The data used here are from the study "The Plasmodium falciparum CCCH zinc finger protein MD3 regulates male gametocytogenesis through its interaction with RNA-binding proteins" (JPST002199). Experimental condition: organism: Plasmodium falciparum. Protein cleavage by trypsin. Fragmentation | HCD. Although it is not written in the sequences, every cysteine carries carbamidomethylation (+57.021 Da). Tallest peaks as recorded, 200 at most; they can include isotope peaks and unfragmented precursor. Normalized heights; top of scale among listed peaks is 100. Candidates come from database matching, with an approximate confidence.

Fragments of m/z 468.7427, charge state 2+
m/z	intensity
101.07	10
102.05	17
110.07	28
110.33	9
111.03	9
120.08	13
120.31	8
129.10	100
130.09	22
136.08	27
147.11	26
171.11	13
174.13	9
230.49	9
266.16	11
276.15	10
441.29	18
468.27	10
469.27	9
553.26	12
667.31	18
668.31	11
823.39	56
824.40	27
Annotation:
147.11 y1 +K
276.15 y2 +E
553.26 y4 +NY
667.31 y5 +N
823.39 y7 +GV
171.11 b2 +IG
129.10 y1-H2O
130.09 y1-NH3
102.05 E immonium
136.08 Y immonium
668.31 y5 13C
Best candidate: IGVNNYEK - almost certain
Modifications: none | Molecular formula: C41H65N11O14 | Share of listed intensity explained: 65% | Cleavages seen: 6 of 7 | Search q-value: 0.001 | Measured neutral mass: 935.471 Da